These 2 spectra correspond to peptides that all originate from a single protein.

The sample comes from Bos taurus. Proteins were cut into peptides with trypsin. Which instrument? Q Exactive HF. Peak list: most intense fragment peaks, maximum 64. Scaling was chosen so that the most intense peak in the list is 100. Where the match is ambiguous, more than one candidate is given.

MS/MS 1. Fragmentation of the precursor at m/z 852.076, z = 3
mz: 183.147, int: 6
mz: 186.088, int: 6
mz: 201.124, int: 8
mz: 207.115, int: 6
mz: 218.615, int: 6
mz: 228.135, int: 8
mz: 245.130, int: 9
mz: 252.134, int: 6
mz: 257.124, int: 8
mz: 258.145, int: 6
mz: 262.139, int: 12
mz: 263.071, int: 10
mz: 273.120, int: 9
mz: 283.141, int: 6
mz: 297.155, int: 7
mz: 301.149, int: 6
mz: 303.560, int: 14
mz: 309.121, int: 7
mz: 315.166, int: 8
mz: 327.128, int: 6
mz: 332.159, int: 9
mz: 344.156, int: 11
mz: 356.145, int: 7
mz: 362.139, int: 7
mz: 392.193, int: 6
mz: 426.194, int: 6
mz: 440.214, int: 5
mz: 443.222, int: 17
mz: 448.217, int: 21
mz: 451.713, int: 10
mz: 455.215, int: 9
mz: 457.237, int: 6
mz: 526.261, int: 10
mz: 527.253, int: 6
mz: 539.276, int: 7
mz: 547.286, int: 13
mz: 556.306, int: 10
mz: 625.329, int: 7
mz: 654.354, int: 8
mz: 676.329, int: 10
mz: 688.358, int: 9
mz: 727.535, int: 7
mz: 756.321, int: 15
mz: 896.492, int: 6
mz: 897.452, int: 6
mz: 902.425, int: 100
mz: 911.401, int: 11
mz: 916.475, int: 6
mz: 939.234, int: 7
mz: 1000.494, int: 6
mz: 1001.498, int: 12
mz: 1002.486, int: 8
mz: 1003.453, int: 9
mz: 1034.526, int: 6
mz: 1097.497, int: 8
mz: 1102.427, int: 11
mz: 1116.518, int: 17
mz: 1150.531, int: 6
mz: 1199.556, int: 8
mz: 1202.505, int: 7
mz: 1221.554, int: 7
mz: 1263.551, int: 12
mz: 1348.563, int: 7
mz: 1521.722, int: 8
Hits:
* ISNAAVSPFFGSLM[Oxidation]DVPEEVWDK | firm, 99%
Assigned peaks:
mz,ion
262.14,y2 +DK
448.22,y3 +W
547.29,y4 +V
676.33,y5 +E
902.43,y7 +PE
451.71,y7^2+
1001.50,y8 +V
1116.52,y9 +D
1263.55,y10 +M[Oxidation]
201.12,b2 +IS
315.17,b3 +N
457.24,b5 +AA
556.31,b6 +V
1034.53,b10
1199.56,y10-64
297.16,b3-18
440.21,b5-17
539.28,b6-17
625.33,b7-18
186.09,internal NA
245.13,internal PF
257.12,internal NAA
258.15,internal AVS
263.07,internal M[Oxidation]D
273.12,internal SNA
332.16,internal SPF
344.16,internal SNAA
356.15,internal PEE
362.14,internal M[Oxidation]DV
392.19,internal PFF
455.22,internal VPEE
756.32,internal PEEVWD

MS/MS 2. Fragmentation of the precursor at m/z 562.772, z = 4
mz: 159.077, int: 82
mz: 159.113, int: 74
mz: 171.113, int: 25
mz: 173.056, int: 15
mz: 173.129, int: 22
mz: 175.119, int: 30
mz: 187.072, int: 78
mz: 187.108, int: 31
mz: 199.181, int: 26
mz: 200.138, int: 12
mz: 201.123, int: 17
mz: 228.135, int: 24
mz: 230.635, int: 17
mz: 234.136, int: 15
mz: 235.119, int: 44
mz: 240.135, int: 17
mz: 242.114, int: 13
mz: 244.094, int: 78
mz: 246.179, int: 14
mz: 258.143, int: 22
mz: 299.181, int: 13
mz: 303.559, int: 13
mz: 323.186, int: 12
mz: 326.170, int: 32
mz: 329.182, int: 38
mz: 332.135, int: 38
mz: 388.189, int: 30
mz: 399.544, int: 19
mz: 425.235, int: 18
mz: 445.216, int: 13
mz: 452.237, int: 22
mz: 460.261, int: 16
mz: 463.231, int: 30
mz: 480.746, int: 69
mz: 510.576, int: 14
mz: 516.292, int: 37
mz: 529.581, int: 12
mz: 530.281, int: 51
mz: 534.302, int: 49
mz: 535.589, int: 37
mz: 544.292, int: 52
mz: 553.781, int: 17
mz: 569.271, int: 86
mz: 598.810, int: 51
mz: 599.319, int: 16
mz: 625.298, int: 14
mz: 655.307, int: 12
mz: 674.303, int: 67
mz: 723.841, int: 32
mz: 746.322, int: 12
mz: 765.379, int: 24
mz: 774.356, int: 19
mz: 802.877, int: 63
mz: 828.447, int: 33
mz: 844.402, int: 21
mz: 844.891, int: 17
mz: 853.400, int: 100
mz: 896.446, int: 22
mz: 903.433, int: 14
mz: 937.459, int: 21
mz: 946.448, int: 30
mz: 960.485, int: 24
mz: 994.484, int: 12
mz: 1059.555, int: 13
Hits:
* GEGLSVTGTVC[Trioxidation]HVGKAEDRER | good, 90%
Assigned peaks:
mz,ion
175.12,y1 +R
460.26,y3 +RE
230.64,y3^2+
388.19,y6^2+ +AED
452.24,y7^2+ +K
960.49,y8 +G
480.75,y8^2+
1059.56,y9 +V
530.28,y9^2+
598.81,y10^2+ +H
399.54,y10^3+
674.30,y11^2+ +C[Trioxidation]
723.84,y12^2+ +V
802.88,y14^2+ +GT
535.59,y14^3+
853.40,y15^2+ +T
569.27,y15^3+
946.45,y17^2+ +SV
187.07,b2 +GE
244.09,b3 +G
844.40,y15-18^2+
844.89,y15-17^2+
994.48,y18-17^2+
159.08,a2
159.11,internal SV-28
171.11,internal GL
173.13,internal LS-28
187.11,internal SV
200.14,internal KA
201.12,internal LS
240.14,internal GLS-18
258.14,internal GLS
329.18,internal KAE

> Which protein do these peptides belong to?
Dehydrogenase/reductase SDR family member 4 (DHRS4, Q8SPU8).

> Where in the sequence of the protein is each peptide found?
GEGLSVTGTVCHVGKAEDRER (79-99), ISNAAVSPFFGSLMDVPEEVWDK (115-137).

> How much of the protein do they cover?
44 of 279 residues covered (16%).